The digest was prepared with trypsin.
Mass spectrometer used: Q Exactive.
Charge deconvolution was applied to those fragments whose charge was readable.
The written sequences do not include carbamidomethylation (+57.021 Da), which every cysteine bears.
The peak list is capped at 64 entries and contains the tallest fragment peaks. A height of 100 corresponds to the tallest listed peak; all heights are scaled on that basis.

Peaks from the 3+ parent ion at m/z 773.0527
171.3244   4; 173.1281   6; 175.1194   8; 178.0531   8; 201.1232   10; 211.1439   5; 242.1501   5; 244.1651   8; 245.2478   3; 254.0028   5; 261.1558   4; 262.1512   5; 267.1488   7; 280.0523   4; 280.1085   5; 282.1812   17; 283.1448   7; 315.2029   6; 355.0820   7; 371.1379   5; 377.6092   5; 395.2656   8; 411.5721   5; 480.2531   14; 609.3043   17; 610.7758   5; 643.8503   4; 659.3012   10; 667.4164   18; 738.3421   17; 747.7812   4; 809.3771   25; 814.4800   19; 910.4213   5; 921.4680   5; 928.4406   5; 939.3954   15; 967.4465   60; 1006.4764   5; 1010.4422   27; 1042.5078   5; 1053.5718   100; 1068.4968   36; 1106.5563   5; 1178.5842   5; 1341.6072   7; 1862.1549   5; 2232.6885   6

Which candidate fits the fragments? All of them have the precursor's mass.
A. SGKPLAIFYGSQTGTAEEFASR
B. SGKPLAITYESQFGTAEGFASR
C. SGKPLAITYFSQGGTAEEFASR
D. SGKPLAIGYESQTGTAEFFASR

A (SGKPLAIFYGSQTGTAEEFASR). Count of matched b and y ions: 12 for A, 6 for B, 10 for C and 6 for D.

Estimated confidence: 0.99
Assigned peaks:
967.4465 y(9)
1068.4968 y(10)
809.3771 y(7)
814.4800 b(8)
667.4164 b(7)
738.3421 y(6)
282.1812 internal PLA
609.3043 y(5)
480.2531 y(4)
175.1194 y(1)
395.2656 internal PLAI
242.1501 b(5)++
211.1439 internal PL
1106.5563 y(21)-H2O++
910.4213 y(8)
262.1512 y(2)